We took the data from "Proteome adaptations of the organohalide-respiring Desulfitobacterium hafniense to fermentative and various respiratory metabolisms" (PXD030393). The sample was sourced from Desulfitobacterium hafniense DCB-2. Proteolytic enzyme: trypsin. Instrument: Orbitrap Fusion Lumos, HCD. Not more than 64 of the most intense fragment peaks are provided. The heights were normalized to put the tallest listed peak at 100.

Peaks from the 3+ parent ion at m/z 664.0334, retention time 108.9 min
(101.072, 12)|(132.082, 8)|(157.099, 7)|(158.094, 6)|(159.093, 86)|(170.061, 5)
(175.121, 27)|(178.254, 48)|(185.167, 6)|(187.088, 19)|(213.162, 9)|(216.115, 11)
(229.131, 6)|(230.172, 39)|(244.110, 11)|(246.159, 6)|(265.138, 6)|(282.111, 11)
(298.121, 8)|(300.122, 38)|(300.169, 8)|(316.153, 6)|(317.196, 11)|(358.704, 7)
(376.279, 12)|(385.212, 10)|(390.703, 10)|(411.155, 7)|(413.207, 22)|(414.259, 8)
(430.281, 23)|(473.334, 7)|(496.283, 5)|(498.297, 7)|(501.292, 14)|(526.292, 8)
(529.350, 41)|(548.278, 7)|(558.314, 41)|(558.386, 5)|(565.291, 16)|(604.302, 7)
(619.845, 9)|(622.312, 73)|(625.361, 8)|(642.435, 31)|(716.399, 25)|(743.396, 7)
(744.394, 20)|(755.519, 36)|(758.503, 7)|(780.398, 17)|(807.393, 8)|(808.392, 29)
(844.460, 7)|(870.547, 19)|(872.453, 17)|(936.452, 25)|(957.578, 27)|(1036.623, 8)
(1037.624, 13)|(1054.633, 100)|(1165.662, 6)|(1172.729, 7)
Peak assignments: 1054.633 y10, 159.093 imm. W, 622.312 b4, 529.350 y5, 558.314 b4-CH4SO, 230.172 whole tag, 300.122 internal-PSD, 755.519 y7, 642.435 y6, 808.392 b5, 175.121 y1, 957.578 y9, 936.452 b6, 430.281 y4, 413.207 internal-PSDL, 744.394 b5-CH4SO, 870.547 y8, 872.453 b6-CH4SO, 780.398 a5, 565.291 b3, 501.292 b3-CH4SO, 101.072 imm. Q, 282.111 internal-PSD-H2O, 317.196 y3, 216.115 internal-GW-CO, 244.110 internal-GW, 213.162 internal-IV, 625.361 internal-PSDLIV, 414.259 b2-CH4SO, 526.292 internal-PSDLI, 1036.623 y10-H2O, 300.169 y3-NH3, 604.302 b4-H2O, 158.094 y1-NH3, 316.153 internal-SDL, 1165.662 y11-NH3, 185.167 internal-IV-CO, 229.131 y2-NH3, 246.159 y2
Peptide: (tmt)-M(ox)TSGWQPSDLIVIAAR, probability 0.99
Theoretical neutral mass: 1989.0556 Da
Precursor mass error: +11.4 ppm
Matched intensity: 77%
Bond coverage: 13 of 15
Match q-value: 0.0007
Organism: Desulfitobacterium hafniense
Observed mass: 1989.078 Da
Residues the ladder does not order: M1-S3